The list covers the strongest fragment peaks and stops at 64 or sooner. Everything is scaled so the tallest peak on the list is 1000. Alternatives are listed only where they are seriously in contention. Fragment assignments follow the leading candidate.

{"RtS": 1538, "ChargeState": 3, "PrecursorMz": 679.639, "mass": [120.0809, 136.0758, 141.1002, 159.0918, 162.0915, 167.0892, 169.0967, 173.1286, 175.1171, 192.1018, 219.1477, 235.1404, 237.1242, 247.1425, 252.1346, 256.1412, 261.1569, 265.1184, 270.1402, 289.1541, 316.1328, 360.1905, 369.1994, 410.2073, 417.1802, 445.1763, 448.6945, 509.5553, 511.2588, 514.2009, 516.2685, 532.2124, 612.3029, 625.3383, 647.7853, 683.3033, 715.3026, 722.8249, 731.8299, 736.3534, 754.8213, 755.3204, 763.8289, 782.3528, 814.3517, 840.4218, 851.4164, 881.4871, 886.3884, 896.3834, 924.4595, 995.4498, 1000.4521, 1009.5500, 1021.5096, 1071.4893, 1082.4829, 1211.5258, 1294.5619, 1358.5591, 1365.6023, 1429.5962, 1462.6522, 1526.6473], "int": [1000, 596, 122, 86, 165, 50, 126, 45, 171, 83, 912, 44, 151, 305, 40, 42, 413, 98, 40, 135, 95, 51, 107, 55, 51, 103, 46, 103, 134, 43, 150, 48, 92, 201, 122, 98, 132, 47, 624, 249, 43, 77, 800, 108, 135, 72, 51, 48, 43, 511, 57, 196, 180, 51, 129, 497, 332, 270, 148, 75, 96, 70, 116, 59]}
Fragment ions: y1 +R = 175.12, y2 +H(cam) = 369.20, y3 +F = 516.27, y5 +GY = 736.35, y6 +C(cam) = 896.38, y6++ = 448.69, y7 +V = 995.45, y8 +S = 1082.48, y9 +E = 1211.53, y11 +AM(ox) = 1429.60, y11++ = 715.30, y12 +P = 1526.65, y12++ = 763.83, y13++ +T = 814.35, b2 +FV = 247.14, b3 +Y = 410.21, b4 +T = 511.26, y10-CH4SO = 1294.56, y11-CH4SO = 1365.60, y11-CH4SO++ = 683.30, y12-CH4SO = 1462.65, y12-CH4SO++ = 731.83, y12-H2O++ = 754.82, y12-NH3++ = 755.32, y13-CH4SO++ = 782.35, a2 = 219.15, int PA = 169.10, int YT-CO = 237.12, int YT = 265.12, int PAM(ox) = 316.13, int TPAM(ox) = 417.18, int PAM(ox)E = 445.18, immonium F = 120.08, immonium Y = 136.08
Best candidate: FVYTPAM(ox)ESVC(cam)GYFH(cam)R (90%)
Mods: oxidation on M7, carbamidomethylation on C11 and carbamidomethylation on H15
Elemental formula: C92H129N23O26S2
Explained intensity: 72%
Bonds covered: 12 of 15
Protein: Metalloproteinase inhibitor 1 (TIMP1, P01033)
Organism: Homo sapiens
Measured neutral mass: 2035.895 Da
Stretches of unproven order: F1-V2, A6-M7, G12-Y13

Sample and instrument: Derived from Homo sapiens. Recorded for this sample: material: amniotic fluid. Protease used: trypsin. These spectra were measured on Orbitrap Exploris 480.